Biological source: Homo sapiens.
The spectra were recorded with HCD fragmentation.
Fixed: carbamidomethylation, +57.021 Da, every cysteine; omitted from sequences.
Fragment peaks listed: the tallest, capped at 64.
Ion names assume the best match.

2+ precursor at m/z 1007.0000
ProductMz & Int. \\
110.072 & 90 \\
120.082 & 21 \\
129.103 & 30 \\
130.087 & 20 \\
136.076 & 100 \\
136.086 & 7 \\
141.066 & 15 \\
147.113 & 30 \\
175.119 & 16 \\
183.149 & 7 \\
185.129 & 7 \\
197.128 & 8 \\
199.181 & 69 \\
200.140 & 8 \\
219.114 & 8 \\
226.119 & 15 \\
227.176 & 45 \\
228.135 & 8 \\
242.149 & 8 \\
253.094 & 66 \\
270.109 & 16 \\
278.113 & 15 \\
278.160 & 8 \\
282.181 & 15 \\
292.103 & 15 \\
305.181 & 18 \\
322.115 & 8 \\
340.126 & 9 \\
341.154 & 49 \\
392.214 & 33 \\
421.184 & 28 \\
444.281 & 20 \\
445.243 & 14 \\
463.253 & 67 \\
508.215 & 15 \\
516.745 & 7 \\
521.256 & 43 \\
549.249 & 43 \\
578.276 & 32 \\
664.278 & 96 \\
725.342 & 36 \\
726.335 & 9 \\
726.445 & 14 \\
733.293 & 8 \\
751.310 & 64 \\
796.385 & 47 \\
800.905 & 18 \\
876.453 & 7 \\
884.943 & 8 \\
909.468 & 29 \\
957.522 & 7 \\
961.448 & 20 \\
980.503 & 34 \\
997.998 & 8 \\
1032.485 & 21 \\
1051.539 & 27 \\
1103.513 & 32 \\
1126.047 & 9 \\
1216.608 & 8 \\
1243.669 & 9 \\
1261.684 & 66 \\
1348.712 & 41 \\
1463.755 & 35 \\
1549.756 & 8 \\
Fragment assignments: 147.113 y1, 305.181 y3, 392.214 y4, 463.253 y5, 578.276 y6, 725.342 y7, 796.385 y8, 909.468 y9, 980.503 y10, 1051.539 y11, 1261.684 y13, 1348.712 y14, 1463.755 y15, 800.905 y16^2+, 884.943 y18^2+, 129.103 y1-18, 130.087 y1-17, 445.243 y5-18, 1243.669 y13-18, 997.998 precursor-18^2+, 185.129 int(LA), 219.114 int(AF), 253.094 int(HD), 282.181 int(IPA), 322.115 int(HDS-18), 340.126 int(HDS), 421.184 int(PAHD), 508.215 int(PAHDS), 110.072 immonium H, 120.082 immonium F
Putative peptide: MIPAHDSPLAALAFDASGTK
P(correct): 90%
Not ruled out: none close
Mods: none | Explained intensity: 51% | Bonds covered: 15 of 19 | Species: Homo sapiens | Order not shown by the fragments: M1-I2, P3-A4, P8-L9, G18-T19